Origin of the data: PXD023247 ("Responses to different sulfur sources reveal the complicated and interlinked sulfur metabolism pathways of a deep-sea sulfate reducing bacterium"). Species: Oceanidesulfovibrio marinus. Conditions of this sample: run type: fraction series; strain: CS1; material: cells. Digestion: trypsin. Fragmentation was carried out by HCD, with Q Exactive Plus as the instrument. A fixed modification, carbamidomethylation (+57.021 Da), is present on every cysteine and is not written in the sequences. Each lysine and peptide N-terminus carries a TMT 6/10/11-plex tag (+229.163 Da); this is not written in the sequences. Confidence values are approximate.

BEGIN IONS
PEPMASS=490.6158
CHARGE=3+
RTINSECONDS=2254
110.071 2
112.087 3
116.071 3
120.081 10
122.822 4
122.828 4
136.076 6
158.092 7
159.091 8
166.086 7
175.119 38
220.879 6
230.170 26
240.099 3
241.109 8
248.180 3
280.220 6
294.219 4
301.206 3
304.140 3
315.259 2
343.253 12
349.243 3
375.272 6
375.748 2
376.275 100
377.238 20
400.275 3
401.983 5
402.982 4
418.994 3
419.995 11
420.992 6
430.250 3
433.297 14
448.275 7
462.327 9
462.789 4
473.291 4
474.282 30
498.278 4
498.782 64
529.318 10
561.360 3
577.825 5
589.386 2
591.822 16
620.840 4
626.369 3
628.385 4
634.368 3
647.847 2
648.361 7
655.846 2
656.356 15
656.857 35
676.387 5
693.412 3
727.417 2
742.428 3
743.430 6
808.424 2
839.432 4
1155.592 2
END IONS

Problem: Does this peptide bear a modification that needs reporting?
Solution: The answer is no.

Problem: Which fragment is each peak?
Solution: 112.087: R-NH3 immonium; 136.076: Y immonium; 158.092: y1-NH3+; 159.091: W immonium; 175.119: y1+; 230.170: whole tag; 294.219: b1++; 375.748: b2++; 474.282: y3+; 498.782: b4++; 591.822: b5++; 648.361: b6++

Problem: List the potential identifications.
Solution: KYMDWLR (prob. 95%)